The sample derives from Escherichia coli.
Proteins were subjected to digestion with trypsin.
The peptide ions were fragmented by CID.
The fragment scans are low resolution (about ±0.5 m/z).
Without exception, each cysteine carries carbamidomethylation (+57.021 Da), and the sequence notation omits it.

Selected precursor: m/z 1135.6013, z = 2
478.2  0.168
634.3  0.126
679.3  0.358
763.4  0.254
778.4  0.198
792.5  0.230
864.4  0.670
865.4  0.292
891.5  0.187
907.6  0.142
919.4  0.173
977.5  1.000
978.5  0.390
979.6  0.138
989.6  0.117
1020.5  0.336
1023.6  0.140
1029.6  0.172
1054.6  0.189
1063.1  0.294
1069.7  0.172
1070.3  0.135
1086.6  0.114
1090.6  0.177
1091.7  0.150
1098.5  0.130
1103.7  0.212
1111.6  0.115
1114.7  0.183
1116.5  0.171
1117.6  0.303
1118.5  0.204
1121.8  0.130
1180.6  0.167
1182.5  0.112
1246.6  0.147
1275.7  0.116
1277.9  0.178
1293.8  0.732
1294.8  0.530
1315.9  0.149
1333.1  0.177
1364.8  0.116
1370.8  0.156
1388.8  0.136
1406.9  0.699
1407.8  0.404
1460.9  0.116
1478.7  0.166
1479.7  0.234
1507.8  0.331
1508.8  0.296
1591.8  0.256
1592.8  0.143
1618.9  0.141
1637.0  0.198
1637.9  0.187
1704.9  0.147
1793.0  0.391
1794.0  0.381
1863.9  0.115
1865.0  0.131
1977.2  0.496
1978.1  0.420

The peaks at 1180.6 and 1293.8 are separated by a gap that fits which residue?
The match is leucine or isoleucine (L/I): gap 113.2, residue mass 113.1.

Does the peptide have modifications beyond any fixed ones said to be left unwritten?
Yes, namely oxidation on M21.

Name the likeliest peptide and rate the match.
GQVPALLLDDGTLLTEGVAIM[Oxidation]Q - high

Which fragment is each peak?
478.2 y4, 634.3 y6, 679.3 b7, 763.4 y7, 792.5 b8, 864.4 y8, 865.4 y8 iso1, 907.6 b9, 977.5 y9, 978.5 y9 iso1, 1090.6 y10, 1091.7 y10 iso1, 1180.6 b12, 1275.7 b13-H2O, 1293.8 b13, 1294.8 b13 iso1, 1388.8 b14-H2O, 1406.9 b14, 1407.8 b14 iso1, 1478.7 y14, 1507.8 b15, 1508.8 b15 iso1, 1591.8 y15, 1592.8 y15 iso1, 1618.9 b16-H2O, 1637.0 b16, 1637.9 b16 iso1, 1704.9 y16, 1793.0 b18, 1794.0 b18 iso1, 1863.9 b19, 1865.0 b19 iso1, 1977.2 b20, 1978.1 b20 iso1

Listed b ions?
b7, b8, b9, b12, b13, b14, b15, b16, b18, b19 and b20.